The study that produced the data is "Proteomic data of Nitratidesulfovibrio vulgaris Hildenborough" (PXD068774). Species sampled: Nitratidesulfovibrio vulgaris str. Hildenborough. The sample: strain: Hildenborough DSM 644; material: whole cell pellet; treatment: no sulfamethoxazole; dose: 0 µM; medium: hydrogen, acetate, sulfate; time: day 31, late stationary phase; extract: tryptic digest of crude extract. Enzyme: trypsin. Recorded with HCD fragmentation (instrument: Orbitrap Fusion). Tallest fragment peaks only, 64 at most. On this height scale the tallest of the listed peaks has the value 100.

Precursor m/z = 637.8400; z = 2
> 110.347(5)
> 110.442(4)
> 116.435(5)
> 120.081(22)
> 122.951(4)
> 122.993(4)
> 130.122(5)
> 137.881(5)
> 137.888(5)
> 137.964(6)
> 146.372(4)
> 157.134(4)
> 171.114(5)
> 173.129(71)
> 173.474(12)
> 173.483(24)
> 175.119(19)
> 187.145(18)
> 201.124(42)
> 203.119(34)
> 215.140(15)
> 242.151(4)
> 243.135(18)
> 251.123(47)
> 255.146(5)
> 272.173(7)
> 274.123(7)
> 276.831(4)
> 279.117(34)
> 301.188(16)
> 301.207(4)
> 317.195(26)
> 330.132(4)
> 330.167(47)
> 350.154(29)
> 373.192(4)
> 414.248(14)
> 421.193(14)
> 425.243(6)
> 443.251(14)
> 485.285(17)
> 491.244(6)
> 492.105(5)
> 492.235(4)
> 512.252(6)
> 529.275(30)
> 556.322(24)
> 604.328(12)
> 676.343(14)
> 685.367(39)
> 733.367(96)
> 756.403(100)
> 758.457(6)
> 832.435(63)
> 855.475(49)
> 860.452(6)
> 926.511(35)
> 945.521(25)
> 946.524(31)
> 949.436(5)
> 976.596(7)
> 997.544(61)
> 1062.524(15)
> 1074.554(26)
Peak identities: 175.12: y1 +R | 317.20: y3 +AA | 529.28: y5 +PD | 676.34: y6 +F | 733.37: y7 +G | 832.44: y8 +V | 945.52: y9 +L | 1074.55: y10 +E | 201.12: b2 +TV | 330.17: b3 +E | 443.25: b4 +L | 512.25: y5-NH3 | 425.24: b4-H2O | 173.13: a2 | 120.08: imm. F
Plausible peptides: {"TVELVGFPDAAR": "99%"}
Molecular formula: C57H91N15O18
Calculated mass: 1273.6667 Da
Error: -0.9 ppm
Share of listed intensity explained: 39%
Source protein: Uncharacterized protein (DVU_0262, Q72FF2)
Measured neutral mass: 1273.665 Da
Stretches of unproven order: T1-V2, P8-D9
Likely co-fragmented peptide: FMAAVAEAAAAPR, charge 2, m/z 638.33; its peaks: 272.17: y2 | 279.12: b2 | 350.15: b3 | 414.25: y4 | 421.19: b4 | 485.29: y5 | 556.32: y6 | 685.37: y7 | 756.40: y8 | 855.48: y9 | 926.51: y10 | 997.54: y11